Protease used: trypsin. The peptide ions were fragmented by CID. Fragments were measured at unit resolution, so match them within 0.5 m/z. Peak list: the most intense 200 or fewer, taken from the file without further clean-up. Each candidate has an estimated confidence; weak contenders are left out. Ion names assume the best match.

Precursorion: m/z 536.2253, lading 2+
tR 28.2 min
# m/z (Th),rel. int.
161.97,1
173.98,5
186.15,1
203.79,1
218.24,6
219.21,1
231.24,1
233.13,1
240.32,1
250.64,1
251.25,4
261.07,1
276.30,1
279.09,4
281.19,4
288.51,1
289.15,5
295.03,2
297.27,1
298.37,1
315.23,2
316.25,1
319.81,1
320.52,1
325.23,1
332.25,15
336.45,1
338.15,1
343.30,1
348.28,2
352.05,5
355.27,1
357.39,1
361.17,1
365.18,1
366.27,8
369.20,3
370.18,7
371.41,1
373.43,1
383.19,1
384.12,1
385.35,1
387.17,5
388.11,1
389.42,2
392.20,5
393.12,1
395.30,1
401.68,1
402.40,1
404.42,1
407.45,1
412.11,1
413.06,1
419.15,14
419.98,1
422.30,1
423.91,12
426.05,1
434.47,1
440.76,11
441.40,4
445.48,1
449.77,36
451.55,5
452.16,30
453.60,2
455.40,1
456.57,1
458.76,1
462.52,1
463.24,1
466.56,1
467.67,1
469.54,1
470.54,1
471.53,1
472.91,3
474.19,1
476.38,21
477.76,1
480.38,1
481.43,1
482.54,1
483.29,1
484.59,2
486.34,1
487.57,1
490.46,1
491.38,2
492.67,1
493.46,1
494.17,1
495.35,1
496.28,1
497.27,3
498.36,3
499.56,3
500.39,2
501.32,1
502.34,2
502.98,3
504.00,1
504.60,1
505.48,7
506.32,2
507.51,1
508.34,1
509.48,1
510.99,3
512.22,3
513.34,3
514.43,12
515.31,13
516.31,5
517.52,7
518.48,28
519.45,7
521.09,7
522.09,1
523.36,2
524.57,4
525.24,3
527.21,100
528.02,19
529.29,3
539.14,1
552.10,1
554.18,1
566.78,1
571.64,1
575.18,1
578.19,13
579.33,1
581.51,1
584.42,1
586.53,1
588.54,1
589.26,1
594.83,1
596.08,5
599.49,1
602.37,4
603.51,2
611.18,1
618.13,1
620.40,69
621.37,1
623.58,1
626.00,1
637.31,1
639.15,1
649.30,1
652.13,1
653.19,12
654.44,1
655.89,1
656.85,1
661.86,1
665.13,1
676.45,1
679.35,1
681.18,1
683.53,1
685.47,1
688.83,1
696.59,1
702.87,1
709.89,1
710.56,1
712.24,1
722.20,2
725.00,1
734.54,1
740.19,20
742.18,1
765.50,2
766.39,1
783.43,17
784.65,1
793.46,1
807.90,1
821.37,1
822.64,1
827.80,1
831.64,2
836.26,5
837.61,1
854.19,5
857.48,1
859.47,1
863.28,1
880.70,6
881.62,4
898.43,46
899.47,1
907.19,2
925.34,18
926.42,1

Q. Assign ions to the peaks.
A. y2 +AK = 218.24, y3 +N = 332.25, y4 +S = 419.15, y5 +G = 476.38, y7 +SG = 620.40, y8 +Y = 783.43, y9 +D = 898.43, y9 2+ = 449.77, b1 +[+42.0106]-M = 173.98, b2 +D = 289.15, b3 +Y = 452.16, b5 +SG = 596.08, b6 +G = 653.19, b7 +S = 740.19, b8 +N = 854.19, b9 +A = 925.34, y3-NH3 = 315.23, y6-H2O = 515.31, y7-H2O = 602.37, y8-H2O = 765.50, y9-H2O 2+ = 440.76, b4-H2O = 521.09, b5-H2O = 578.19, b7-H2O = 722.20, b8-H2O = 836.26, prec-H2O 2+ = 527.21, y4 isotope = 419.98, b4-H2O isotope = 522.09, b5-H2O isotope = 579.33, y7-H2O isotope = 603.51, y7 isotope = 621.37, y8-H2O isotope = 766.39, y9 isotope = 899.47, b9 isotope = 926.42

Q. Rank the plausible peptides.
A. [+42.0106]-MDYSGGSNAK
Estimated confidence: 0.99

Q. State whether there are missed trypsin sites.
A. No missed cleavages.

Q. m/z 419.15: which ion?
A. At m/z 419.15: y4, corresponding to the last 4 residues (SNAK), charge 1+.

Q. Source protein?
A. Mitochondrial import inner membrane translocase subunit (CGI_10011086, K1RCL2), residues 1 to 10.